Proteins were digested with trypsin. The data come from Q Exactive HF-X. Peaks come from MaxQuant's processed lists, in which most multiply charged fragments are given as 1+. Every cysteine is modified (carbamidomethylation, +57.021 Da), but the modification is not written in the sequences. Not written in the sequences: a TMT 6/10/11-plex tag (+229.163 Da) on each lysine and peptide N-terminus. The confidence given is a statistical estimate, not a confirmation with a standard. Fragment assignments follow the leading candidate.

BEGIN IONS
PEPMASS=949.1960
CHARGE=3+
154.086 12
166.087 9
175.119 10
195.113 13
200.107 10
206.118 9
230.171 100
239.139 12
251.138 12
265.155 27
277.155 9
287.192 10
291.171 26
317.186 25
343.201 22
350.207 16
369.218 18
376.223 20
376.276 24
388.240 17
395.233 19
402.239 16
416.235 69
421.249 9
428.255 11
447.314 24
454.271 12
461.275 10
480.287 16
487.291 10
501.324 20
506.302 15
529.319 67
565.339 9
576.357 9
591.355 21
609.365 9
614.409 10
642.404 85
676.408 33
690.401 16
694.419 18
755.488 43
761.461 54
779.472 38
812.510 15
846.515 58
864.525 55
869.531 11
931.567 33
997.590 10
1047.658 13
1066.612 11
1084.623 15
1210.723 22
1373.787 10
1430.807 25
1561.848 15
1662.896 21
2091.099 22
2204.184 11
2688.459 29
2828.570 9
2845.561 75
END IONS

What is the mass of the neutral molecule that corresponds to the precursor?
2844.566 Da, which is the difference m/z − 1.00728 multiplied by 3.

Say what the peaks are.
376.276 -> y1 +K, 447.314 -> y2 +A, 576.357 -> y3 +E, 690.401 -> y4 +N, 1047.658 -> y5 +K, 1210.723 -> y6 +Y, 1373.787 -> y7 +Y, 1430.807 -> y8 +G, 1561.848 -> y9 +M, 1662.896 -> y10 +T, 2091.099 -> y15, 2204.184 -> y16 +I, 287.192 -> b1 +G, 416.235 -> b2 +E, 529.319 -> b3 +I, 642.404 -> b4 +L, 755.488 -> b5 +I, 812.510 -> b6 +G, 869.531 -> b7 +G, 997.590 -> b8 +Q, 1084.623 -> b9 +S, 1066.612 -> b9-H2O, 388.240 -> a2, 501.324 -> a3, 614.409 -> a4, 230.171 -> tag ion

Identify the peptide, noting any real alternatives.
#1 GEILIGGQSVTMGYYKNEAK (confidence 99%)